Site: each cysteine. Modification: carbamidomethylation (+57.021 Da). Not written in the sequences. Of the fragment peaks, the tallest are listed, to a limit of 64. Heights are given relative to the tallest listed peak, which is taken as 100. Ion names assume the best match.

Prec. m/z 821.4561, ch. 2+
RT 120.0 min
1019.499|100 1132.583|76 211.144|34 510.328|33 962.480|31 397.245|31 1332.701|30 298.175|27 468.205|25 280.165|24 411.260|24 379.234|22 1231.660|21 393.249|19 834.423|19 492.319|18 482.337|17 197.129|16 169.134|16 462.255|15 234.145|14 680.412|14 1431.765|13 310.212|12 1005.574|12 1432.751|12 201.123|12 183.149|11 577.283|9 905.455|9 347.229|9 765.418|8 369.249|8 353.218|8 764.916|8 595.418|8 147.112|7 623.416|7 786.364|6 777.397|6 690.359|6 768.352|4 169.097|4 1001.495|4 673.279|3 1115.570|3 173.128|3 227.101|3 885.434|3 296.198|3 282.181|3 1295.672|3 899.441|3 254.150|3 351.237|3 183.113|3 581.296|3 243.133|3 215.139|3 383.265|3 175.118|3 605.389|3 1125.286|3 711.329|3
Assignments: 1019.499 -> y11 | 1132.583 -> y12 | 211.144 -> b2 | 510.328 -> b5 | 962.480 -> y10 | 397.245 -> int PVTV | 1332.701 -> y14 | 298.175 -> int PVT | 280.165 -> int PVT-18 | 411.260 -> b4 | 1231.660 -> y13 | 393.249 -> b4-18 | 834.423 -> y8 | 492.319 -> b5-18 | 482.337 -> a5 | 197.129 -> int PV | 169.134 -> int PV-28 | 462.255 -> y4 | 234.145 -> y2 | 1431.765 -> y15 | 310.212 -> b3 | 201.123 -> int VT | 183.149 -> a2 | 577.283 -> y5 | 905.455 -> y9 | 347.229 -> y3 | 765.418 -> y16^2+ isotope | 764.916 -> y16^2+ | 595.418 -> a6 | 147.112 -> y1 | 623.416 -> b6 | 777.397 -> y7 | 690.359 -> y6 | 1001.495 -> y11-18 | 173.128 -> int VT-28 | 1295.672 -> b14 | 183.113 -> int VT-18 | 383.265 -> a4
Possible peptides:
1. IPVTVLGGAGSLDDISK (0.99)
Mods: none
Formula: C72H124N18O25
Backbone bonds with an ion: 16 of 16
From protein: imidazole glycerol-phosphate synthase (hisF, Q6MME3)
Protein's organism: Bdellovibrio bacteriovorus
Measured neutral mass: 1640.898 Da
Residues the ladder does not order: none

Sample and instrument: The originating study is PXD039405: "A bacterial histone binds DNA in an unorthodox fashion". Experimental condition: organism: Bdellovibrio bacteriovorus; material: cells; extract: whole cell extract; method: Q Exactive, HCD, 120 min gradient. Proteins were subjected to digestion with trypsin. Peptide fragmentation: HCD.